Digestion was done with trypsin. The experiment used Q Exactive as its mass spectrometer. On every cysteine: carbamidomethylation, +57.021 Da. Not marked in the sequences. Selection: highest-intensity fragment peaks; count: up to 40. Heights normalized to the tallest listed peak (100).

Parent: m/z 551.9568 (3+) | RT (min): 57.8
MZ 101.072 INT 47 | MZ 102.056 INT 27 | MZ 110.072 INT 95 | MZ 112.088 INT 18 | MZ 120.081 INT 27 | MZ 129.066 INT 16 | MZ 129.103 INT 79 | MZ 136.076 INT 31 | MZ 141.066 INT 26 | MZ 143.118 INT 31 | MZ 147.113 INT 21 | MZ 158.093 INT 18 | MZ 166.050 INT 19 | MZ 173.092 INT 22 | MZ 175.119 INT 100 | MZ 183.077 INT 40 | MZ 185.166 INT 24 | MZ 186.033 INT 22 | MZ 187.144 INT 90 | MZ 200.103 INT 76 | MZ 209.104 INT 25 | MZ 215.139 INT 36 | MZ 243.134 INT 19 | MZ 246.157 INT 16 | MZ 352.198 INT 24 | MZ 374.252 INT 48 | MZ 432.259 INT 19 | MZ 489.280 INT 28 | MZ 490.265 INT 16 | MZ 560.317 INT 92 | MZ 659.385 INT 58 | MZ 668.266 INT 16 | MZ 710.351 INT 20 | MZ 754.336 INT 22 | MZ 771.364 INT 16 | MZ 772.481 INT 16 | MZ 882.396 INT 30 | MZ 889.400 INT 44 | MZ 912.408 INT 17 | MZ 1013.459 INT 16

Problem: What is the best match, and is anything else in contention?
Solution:
1) TLHAESDQLVADKAR [99%]

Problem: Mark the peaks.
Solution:
- 101.07: imm(Q)
- 102.06: imm(E)
- 110.07: imm(H)
- 112.09: imm(R-NH3)
- 158.09: y1-NH3
- 175.12: y1
- 187.14: a2
- 209.10: int HA
- 215.14: b2
- 246.16: y2
- 352.20: b3
- 374.25: y3
- 489.28: y4
- 560.32: y5
- 659.39: y6
- 754.34: b7
- 882.40: b8
Likely also present: AQIEEATSDYDREK [z=3] - y1 147.11, b2 200.10, y3 432.26, y5 710.35, y7 912.41, y8 1013.46